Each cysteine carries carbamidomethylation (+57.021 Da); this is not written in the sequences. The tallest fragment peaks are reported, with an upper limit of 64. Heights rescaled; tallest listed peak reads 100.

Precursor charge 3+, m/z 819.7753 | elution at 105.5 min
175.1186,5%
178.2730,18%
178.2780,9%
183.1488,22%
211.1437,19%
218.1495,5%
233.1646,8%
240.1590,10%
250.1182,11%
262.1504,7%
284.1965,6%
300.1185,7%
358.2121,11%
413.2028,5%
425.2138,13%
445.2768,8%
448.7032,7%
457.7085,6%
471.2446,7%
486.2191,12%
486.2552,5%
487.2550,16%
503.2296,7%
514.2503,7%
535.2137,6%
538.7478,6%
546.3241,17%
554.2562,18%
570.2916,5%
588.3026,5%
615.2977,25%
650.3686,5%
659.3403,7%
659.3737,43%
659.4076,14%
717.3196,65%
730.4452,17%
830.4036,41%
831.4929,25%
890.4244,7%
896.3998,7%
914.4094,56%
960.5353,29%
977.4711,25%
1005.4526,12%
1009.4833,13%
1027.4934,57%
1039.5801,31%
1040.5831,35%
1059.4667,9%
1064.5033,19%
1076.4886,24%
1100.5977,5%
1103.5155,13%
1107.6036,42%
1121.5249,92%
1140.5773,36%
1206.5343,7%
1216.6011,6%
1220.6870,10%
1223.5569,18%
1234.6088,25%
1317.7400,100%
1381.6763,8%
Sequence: [Acetyl]-KLSDEPSDIIPLFETAITQVAK 45% / K[Acetyl]LSDEPSDIIPLFETAITQVAK 40%
The site of the modification is ambiguous.
Protein: Minichromosome maintenance protein 5 (MCM5, P29496); Residues: 78-99; Protein's organism: Saccharomyces cerevisiae
Ion assignments (top candidate):
y12: 1317.7400
b9: 1027.4934
b8: 914.4094
y12++: 659.3737
y10: 1107.6036
b10: 1140.5773
y9: 960.5353
y8: 831.4929
b5: 615.2977
int. IP-CO: 183.1488
int. IP: 211.1437
y5: 546.3241
y7: 730.4452
int. PLFE: 487.2550
y6: 659.4076
b9-H2O: 1009.4833
int. PLF: 358.2121
y11: 1220.6870
y4: 445.2768
int. PLFETA: 659.3403
b8-H2O++: 448.7032
int. PSD: 300.1185
b8-H2O: 896.3998
b9++: 514.2503
b2: 284.1965
b8++: 457.7085
y2: 218.1495
y12-H2O++: 650.3686
int. PLFET: 588.3026
int. PSDI: 413.2028
b4: 486.2552

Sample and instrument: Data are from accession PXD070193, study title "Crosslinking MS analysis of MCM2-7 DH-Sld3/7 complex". Species: Saccharomyces cerevisiae. Conditions of this sample: run type: fraction series; material: purified MCM2-7 double hexamer-Sld3/Sld7 protein complex; treatment: BS3 crosslinking; dose: 5 mM BS3; extract: tryptic peptides, size exclusion enriched crosslinked peptides; fraction: SEC fraction 8. Proteins were proteolysed with trypsin. Spectrometer: Orbitrap Fusion Lumos.